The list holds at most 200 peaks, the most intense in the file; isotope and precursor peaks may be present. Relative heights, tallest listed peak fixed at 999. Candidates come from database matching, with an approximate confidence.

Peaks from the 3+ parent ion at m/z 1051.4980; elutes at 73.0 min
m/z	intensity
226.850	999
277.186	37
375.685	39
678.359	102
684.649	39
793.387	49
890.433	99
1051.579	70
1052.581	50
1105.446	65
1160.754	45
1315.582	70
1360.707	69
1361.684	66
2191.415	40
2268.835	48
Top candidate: FGWSPIPSC(+57.02)REVTC(+57.02)DPPYIPN(+0.98)GVYSPR, probability 0.60
Neutral mass: 3151.472 Da
Fragment matches:
678.359 → y6
793.387 → y7
890.433 → y8
1360.707 → y12

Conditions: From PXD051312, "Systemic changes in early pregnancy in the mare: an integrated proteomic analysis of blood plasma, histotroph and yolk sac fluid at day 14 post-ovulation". Sample origin: Equus caballus. The study examines systemic proteome changes in early equine pregnancy by comparing blood plasma from pregnant and non-pregnant Thoroughbred mares at day 14 after ovulation. Plasma results were aligned with proteomes of uterine fluid (histotroph) and conceptus yolk sac fluid from 14-day pregnant mares. Experimental condition: health: non-pregnant; time: day 14 post-ovulation. Proteolytic enzyme: trypsin. Fragmentation mode: HCD.